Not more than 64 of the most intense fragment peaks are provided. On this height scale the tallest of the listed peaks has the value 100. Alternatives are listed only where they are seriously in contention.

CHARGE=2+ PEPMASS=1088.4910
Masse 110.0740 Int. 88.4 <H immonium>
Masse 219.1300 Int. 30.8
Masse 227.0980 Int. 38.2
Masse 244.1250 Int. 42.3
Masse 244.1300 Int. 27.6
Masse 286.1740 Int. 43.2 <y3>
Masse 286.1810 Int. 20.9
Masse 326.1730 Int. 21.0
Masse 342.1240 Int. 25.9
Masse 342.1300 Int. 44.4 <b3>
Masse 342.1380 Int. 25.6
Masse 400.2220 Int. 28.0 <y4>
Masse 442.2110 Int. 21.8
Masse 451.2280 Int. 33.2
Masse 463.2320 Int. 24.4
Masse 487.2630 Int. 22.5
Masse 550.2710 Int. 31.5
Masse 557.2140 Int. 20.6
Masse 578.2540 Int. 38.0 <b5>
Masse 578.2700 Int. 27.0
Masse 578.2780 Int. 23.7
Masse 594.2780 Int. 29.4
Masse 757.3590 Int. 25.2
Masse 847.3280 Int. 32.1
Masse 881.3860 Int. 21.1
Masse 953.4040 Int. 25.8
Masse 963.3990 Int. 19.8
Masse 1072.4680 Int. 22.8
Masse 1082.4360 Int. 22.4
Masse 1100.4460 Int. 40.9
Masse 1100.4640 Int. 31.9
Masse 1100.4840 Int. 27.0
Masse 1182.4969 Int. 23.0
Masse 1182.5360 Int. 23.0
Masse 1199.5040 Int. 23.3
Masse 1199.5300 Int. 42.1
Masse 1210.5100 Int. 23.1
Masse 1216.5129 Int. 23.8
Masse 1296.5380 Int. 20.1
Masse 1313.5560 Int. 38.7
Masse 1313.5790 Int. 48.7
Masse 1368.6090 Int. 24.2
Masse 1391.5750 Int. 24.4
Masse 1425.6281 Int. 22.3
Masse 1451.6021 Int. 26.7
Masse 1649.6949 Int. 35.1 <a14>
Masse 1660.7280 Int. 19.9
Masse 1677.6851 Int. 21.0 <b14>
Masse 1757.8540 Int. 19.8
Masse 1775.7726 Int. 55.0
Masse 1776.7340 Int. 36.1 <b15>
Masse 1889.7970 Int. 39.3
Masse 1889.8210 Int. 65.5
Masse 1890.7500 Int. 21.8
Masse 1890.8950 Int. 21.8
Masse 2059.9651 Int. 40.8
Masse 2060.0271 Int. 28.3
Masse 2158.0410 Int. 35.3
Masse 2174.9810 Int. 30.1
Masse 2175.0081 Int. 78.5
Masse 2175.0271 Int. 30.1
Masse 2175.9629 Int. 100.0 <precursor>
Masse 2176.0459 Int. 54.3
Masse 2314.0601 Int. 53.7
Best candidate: DPEVHPQSEDYWGHVNPIG [probable]
Modified residues: none
Molecular formula: C97H134N26O32
Precursor error: +0.8 ppm
Bonds covered: 5 of 18
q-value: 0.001
Species: Homo sapiens
Order not fixed by the main ion series: D1-E3, V4-H5, P6-H14, P17-G19

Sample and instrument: This one is from Homo sapiens. The sample: run type: fraction series; strain: IHW09090; material: HLA-homozygous B lymphoblastoid cells; medium: RPMI with 15% fetal bovine serum and sodium pyruvate; extract: HLA-DQ-bound peptides (SPVL3 antibody affinity eluate); fraction: RP-HPLC fraction 21. No protease was used to prepare these peptides. Instrument used: TripleTOF 5600.